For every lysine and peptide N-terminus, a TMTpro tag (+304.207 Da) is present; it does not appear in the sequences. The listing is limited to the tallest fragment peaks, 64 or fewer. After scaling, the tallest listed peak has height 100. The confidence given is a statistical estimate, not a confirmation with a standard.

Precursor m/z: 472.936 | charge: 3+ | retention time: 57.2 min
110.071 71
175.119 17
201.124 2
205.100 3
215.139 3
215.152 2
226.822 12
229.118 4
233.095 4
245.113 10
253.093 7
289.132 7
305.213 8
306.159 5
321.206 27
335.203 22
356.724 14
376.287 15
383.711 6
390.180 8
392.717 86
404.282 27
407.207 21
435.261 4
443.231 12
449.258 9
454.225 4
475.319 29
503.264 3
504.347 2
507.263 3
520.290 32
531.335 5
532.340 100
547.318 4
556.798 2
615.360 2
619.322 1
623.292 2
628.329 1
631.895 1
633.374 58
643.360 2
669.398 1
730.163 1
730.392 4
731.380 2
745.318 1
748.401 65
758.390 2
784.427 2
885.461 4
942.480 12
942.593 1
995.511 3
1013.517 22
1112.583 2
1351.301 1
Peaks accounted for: 175.12 (y1 +R), 306.16 (y2 +M), 407.21 (y3 +T), 520.29 (y4 +L), 633.37 (y5 +L), 748.40 (y6 +D), 885.46 (y7 +H), 443.23 (y7++), 942.48 (y8 +G), 1013.52 (y9 +A), 507.26 (y9++), 404.28 (b1 +V), 475.32 (b2 +A), 532.34 (b3 +G), 669.40 (b4 +H), 335.20 (b4++), 784.43 (b5 +D), 392.72 (b5++), 449.26 (b6++ +L), 289.13 (y2-NH3), 390.18 (y3-NH3), 503.26 (y4-NH3), 615.36 (y5-H2O), 730.39 (y6-H2O), 731.38 (y6-NH3), 995.51 (y9-H2O), 383.71 (b5-H2O++), 547.32 (b8-H2O++), 376.29 (a1), 504.35 (a3), 201.12 (DL-CO internal), 205.10 (TM-CO internal), 215.14 (LT internal), 229.12 (DL internal), 233.10 (TM internal), 253.09 (HD internal), 110.07 (H immonium), 305.21 (intact tag)
Top hit: VAGHDLLTMR, secure
Modified residues: only the fixed ones
Chemical formula: C55[13C]7H106N16[15N]2O17S
Calculated mass: 1415.7880 Da
Intensity explained: 88%
Bond coverage: 9 of 9
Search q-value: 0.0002
Taxon: Bdellovibrio bacteriovorus

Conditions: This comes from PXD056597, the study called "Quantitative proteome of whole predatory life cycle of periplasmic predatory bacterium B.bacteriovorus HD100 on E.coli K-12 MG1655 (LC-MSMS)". In terms of species, the sample is from Bdellovibrio bacteriovorus HD100. Recorded for this sample: strain: HD100 and K-12 MG1655; material: cell pellet; genotype: wild type; medium: Ca/HEPES buffer. The peptides result from digestion with trypsin. Data acquired on Orbitrap Fusion Lumos.